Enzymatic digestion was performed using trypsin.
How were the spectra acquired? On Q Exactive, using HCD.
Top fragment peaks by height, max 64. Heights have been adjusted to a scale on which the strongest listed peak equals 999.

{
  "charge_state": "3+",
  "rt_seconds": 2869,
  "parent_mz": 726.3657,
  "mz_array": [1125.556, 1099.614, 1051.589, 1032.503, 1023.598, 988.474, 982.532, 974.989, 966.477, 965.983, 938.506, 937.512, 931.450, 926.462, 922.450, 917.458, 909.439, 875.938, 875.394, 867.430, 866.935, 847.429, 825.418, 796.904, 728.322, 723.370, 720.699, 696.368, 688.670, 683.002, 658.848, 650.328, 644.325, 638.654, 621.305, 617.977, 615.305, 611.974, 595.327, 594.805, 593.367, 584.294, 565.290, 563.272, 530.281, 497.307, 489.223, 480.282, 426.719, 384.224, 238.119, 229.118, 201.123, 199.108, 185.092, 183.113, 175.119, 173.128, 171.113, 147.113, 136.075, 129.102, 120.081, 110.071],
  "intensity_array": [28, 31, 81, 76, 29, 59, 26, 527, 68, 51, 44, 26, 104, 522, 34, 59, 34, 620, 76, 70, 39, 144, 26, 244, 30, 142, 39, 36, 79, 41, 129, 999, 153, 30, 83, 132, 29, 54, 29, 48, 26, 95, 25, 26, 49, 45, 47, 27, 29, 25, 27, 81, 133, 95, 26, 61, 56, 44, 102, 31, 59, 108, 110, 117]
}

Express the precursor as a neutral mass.
In daltons, 2176.075, from (m/z − 1.00728) × 3.

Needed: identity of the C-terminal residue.
R (arginine).

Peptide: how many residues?
It contains 19 residues.

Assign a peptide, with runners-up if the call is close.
{"LDPTGTFEKEMIGRIPC[+57.0215]GR": "99%"}

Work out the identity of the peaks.
120.081: imm(F) | 171.113: internal IG | 175.119: y1 | 199.108: internal PT | 201.123: a2 | 229.118: b2 | 489.223: y4 | 530.281: y9^2+ | 594.805: y10^2+ | 617.977: y16^3+ | 650.328: y17^3+ | 658.848: y11^2+ | 688.670: y18^3+ | 723.370: y12^2+ | 796.904: y13^2+ | 847.429: y14^2+ | 866.935: y15-H2O^2+ | 867.430: y15-NH3^2+ | 875.938: y15^2+ | 917.458: y16-H2O^2+ | 926.462: y16^2+ | 965.983: y17-H2O^2+ | 966.477: y17-NH3^2+ | 974.989: y17^2+ | 1032.503: y18^2+